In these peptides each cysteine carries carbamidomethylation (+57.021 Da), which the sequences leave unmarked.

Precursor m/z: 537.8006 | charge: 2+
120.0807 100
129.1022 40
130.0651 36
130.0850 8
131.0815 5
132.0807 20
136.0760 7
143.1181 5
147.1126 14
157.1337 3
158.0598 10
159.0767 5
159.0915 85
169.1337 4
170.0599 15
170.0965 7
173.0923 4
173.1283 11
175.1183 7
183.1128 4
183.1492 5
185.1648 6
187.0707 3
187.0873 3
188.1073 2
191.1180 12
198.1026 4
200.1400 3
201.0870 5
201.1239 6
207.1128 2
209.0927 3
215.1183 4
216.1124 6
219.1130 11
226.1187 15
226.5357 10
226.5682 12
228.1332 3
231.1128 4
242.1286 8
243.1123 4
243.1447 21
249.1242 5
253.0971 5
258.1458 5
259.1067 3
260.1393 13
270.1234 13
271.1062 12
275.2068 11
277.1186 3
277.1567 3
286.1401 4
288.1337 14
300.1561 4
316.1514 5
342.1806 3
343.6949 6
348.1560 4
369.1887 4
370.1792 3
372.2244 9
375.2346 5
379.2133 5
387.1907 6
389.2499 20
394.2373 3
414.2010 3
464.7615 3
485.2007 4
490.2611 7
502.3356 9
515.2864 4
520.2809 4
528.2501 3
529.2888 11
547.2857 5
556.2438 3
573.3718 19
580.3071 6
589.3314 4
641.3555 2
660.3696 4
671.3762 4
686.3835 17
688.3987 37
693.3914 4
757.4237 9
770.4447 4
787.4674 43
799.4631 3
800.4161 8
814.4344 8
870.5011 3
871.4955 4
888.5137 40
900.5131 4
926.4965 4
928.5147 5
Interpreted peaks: 129.1022 y(1)-H2O; 130.0850 y(1)-NH3; 147.1126 y(1); 159.0915 imm W; 260.1393 a(2); 270.1234 b(2)-H2O; 275.2068 y(2); 286.1401 VDA internal; 288.1337 b(2); 300.1561 DAI internal; 316.1514 TVD internal; 369.1887 b(3)-H2O; 372.2244 y(3)-NH3; 389.2499 y(3); 394.2373 y(7)²⁺; 414.2010 DAIN internal; 502.3356 y(4); 529.2888 precursor-NH3²⁺; 573.3718 y(5); 671.3762 y(6)-NH3; 688.3987 y(6); 770.4447 y(7)-NH3; 787.4674 y(7); 870.5011 y(8)-H2O; 871.4955 y(8)-NH3; 888.5137 y(8)
Peptide: WTVDAINKK
Estimated confidence: very high
Formula: C49H79N13O14; Error: -0.3 ppm; Matched intensity: 42%; Cleavages seen: 8 of 8; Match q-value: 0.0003; Protein's organism: Fervidobacterium pennivorans; Neutral mass: 1073.587 Da

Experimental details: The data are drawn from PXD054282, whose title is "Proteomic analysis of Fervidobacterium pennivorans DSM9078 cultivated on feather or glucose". The sample under study is from Fervidobacterium pennivorans DSM 9078. Conditions of this sample: strain: DSM 9078; genome: CP003260. Protein cleavage by trypsin. Note that the instrument was Orbitrap Exploris 480.